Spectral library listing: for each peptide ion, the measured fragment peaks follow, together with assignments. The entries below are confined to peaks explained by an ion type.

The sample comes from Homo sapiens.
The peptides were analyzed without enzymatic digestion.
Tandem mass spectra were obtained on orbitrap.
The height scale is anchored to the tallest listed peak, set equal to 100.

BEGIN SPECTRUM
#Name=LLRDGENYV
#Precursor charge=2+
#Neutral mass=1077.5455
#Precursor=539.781
Product m/z      height         Ion
     84.045           3   imm E-H2O
     86.097          32     imm L/I
     87.056           5       imm N
    118.087          14          y1
    136.076         100       imm Y
    199.181          10          a2
    281.150          10          y2
    399.709           5        b7++
    530.780           3 parent-H2O++
    656.372           4          a6
    684.368          23          b6
    770.417          10          a7
    781.382           5      b7-NH3
    798.413          65          b7
    835.359           3      y7-NH3
    852.387           3          y7
    933.480          13          a8
    961.474           6          b8
END SPECTRUM
Confidence: 0.99

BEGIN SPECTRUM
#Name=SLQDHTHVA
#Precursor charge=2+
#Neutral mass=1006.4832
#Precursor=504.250
Product m/z      height         Ion
     72.081          45       imm V
     84.046          13   imm Q-NH3
     86.097          25     imm L/I
    101.072          16       imm Q
    110.072          19       imm H
    173.129         100          a2
    189.123          10          y2
    201.123          14          b2
    326.182           9          y3
    410.192          20        b7++
    459.725           8        b8++
    679.317          11          y6
    819.369          11          b7
END SPECTRUM
Confidence: 0.99

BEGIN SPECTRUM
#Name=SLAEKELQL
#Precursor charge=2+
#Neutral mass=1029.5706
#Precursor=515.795
Product m/z      height         Ion
    132.102           7          y1
    173.129         100          a2
    201.088           2     int(AE)
    201.124          27          b2
    242.150           7      y2-H2O
    243.135           7      y2-NH3
    260.162           3          y2
    272.159           4          b3
    329.183           5    int(AEK)
    458.226          11   int(AEKE)
    499.290           3   int(KELQ)
    613.362           3      y5-NH3
    630.383           7          y5
    640.333           4      b6-H2O
    658.342           7          b6
    759.424           6          y6
    771.428           9          b7
    813.438           8      y7-NH3
    830.465          29          y7
    899.483           4          b8
END SPECTRUM
Confidence: 0.99